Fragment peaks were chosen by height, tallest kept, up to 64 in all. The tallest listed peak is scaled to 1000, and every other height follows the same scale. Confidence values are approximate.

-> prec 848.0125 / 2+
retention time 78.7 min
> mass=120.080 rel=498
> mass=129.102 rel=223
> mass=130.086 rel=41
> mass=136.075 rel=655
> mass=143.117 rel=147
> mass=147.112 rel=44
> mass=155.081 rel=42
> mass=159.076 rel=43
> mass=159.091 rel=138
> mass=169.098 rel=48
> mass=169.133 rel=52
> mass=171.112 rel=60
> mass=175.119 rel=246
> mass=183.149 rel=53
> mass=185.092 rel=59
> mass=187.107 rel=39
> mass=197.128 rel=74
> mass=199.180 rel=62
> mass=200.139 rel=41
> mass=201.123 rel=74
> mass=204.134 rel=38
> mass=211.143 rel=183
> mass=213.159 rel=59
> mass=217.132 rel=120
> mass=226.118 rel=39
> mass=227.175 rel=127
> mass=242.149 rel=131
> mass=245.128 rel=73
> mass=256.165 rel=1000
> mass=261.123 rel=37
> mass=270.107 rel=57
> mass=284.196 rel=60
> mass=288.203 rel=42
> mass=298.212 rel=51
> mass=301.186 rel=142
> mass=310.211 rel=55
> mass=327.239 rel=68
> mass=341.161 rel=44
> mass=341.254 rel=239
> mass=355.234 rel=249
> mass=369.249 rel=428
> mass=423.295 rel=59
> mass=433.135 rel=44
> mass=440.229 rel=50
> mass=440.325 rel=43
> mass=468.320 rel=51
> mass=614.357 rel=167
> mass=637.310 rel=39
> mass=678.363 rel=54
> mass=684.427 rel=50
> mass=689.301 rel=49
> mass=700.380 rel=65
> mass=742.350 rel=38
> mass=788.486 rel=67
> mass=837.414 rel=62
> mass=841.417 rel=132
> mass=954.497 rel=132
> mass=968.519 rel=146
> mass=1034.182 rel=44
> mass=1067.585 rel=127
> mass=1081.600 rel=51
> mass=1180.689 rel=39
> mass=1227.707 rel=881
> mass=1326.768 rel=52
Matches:
#1 AALLVPGWVNTSILLK: highly likely
Modifications: none
Elemental formula: C81H135N19O20
Share of listed intensity explained: 44%
Bond coverage: 5 of 15
From protein: Uncharacterized protein (PTTT1_LOCUS54637, A0A8J9X900)
Location: 205-220
Protein's organism: Phaeodactylum tricornutum
Observed mass: 1694.010 Da
Peaks accounted for: y1-H2O = 129.102, y1-NH3 = 130.086, y1 = 147.112, immonium W = 159.091, b3 = 256.165, internal ALL = 298.212, internal LVP = 310.211, internal PGW = 341.161, a4 = 341.254, b4 = 369.249, internal LLVP = 423.295, internal VPGW = 440.229, a5 = 440.325, b5 = 468.320, y11^2 = 614.357, y7 = 788.486, y11 = 1227.707, y12 = 1326.768

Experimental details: The sample was obtained from Phaeodactylum tricornutum. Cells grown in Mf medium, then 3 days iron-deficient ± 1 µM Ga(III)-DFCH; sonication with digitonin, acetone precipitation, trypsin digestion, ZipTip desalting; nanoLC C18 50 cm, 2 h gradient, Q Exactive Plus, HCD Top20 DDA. Conditions of this sample: material: cells. Proteolysis was carried out with trypsin. Measurements were performed with Q Exactive Plus as the instrument.